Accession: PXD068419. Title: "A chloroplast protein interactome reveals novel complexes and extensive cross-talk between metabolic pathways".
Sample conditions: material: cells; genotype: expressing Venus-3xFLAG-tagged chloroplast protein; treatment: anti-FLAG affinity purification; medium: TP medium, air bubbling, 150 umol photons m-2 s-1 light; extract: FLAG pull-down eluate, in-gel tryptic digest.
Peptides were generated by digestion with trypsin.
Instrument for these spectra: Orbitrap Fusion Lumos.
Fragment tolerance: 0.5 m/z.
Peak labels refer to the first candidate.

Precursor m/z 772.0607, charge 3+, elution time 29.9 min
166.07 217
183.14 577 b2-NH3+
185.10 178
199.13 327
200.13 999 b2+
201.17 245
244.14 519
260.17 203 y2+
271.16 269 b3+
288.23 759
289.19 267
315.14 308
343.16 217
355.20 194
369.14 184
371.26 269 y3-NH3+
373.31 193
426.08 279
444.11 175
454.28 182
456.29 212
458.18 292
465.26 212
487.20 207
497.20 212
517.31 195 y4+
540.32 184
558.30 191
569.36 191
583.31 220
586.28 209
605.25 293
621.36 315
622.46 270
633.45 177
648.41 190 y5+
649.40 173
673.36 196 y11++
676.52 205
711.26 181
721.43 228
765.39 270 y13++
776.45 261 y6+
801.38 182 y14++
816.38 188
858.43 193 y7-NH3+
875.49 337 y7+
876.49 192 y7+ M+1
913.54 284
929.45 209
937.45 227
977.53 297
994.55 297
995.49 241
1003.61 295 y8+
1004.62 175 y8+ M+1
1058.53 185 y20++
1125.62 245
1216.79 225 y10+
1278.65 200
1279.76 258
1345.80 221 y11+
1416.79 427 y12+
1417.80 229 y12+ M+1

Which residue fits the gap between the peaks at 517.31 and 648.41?
Gap of 131.10 observed, consistent with residue mass 131.04 for methionine (M).

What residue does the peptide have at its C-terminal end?
K (lysine).

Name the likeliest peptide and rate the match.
{"AQAGDVDGAIAENVKVQMEQLK": "99%"}

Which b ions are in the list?
b2 and b3.